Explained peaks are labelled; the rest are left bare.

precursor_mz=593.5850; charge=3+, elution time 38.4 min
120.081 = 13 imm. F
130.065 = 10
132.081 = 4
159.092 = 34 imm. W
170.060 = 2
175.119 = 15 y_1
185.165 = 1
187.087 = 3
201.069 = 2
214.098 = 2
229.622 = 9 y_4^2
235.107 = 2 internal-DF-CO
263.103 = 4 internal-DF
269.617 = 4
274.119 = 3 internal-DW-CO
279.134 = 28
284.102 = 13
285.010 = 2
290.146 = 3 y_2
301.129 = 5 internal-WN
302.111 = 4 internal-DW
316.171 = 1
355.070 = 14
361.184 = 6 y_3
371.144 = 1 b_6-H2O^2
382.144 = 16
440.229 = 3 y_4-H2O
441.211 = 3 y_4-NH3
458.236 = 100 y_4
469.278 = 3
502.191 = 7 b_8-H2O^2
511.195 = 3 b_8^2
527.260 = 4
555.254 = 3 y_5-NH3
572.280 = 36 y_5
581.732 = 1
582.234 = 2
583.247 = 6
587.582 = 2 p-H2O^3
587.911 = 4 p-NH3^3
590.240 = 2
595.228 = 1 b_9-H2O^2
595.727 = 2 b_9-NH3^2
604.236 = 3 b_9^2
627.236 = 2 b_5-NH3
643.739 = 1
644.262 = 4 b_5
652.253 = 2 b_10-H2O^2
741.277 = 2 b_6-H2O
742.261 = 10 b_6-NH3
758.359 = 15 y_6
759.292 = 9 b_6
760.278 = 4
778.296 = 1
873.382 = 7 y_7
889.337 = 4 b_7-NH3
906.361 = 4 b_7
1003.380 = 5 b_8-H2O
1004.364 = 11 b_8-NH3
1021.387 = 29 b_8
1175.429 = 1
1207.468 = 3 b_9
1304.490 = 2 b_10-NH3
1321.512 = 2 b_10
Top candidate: QDREDDFDWNPADR (confidence 0.99)
Modifications: none | Elemental formula: C74H103N23O29 | Calculated mass: 1777.7292 Da | Precursor mass error: +2.2 ppm | Backbone bonds with an ion: 9 of 13 | From protein: Epidermal growth factor-like protein 6 (EGFL6, Q8IUX8) | Location: 413-426 | Residues whose order the peaks leave open: Q1-D5

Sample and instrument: Sample organism: Homo sapiens. The sample was digested using trypsin. Fragmented using HCD.